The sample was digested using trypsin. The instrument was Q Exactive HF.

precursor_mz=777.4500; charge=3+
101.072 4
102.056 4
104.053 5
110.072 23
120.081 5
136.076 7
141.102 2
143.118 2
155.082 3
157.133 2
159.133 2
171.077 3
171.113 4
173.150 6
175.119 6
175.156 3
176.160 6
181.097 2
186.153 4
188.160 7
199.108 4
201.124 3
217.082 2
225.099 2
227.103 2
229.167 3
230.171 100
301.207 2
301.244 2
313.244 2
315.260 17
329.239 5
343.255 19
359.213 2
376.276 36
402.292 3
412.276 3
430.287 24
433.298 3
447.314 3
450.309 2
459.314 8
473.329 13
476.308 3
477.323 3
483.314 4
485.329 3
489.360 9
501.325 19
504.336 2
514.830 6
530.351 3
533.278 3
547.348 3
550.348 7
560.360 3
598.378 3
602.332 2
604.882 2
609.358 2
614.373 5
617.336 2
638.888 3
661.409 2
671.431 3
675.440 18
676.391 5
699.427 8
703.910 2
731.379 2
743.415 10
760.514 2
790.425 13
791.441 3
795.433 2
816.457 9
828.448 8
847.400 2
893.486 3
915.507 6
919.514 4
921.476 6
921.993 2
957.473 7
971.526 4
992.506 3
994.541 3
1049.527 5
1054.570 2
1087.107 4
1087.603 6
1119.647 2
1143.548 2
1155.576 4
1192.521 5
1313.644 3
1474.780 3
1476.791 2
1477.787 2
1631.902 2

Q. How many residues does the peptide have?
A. 14 residues long.

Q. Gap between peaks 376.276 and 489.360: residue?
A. The residue mass of leucine or isoleucine (L/I) is 113.084, which matches the gap of 113.084.

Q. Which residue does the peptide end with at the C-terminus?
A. The residue is lysine (K).

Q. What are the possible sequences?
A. (tmt)-ISAPTPEEK(tmt)EDWIK(tmt) - 99%

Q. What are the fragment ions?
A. 102.056 -> imm(E) | 230.171 -> whole tag | 315.260 -> a(1) | 343.255 -> b(1) | 376.276 -> y(1) | 402.292 -> a(2) | 412.276 -> b(2)-18 | 430.287 -> b(2) | 473.329 -> a(3) | 483.314 -> b(3)-18 | 489.360 -> y(2) | 501.325 -> b(3) | 598.378 -> b(4) | 602.332 -> K(tmt)ED internal | 638.888 -> y(6)^2+ | 671.431 -> a(5) | 675.440 -> y(3) | 699.427 -> b(5) | 731.379 -> EK(tmt)ED internal | 816.457 -> y(9)^2+ | 828.448 -> b(11)^2+ | 915.507 -> y(11)^2+ | 919.514 -> y(5) | 957.473 -> PEEK(tmt)ED internal | 994.541 -> y(13)^2+ | 1054.570 -> b(8) | 1631.902 -> y(9)

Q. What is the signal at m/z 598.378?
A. The ion observed at m/z 598.378 is b(4). It represents the first 4 residues (ISAP), charge 1+.

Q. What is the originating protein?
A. Cytohesin-1 (Cyth1, Q9QX11), residues 357 to 370 (not unique: other genes encoding it, 1).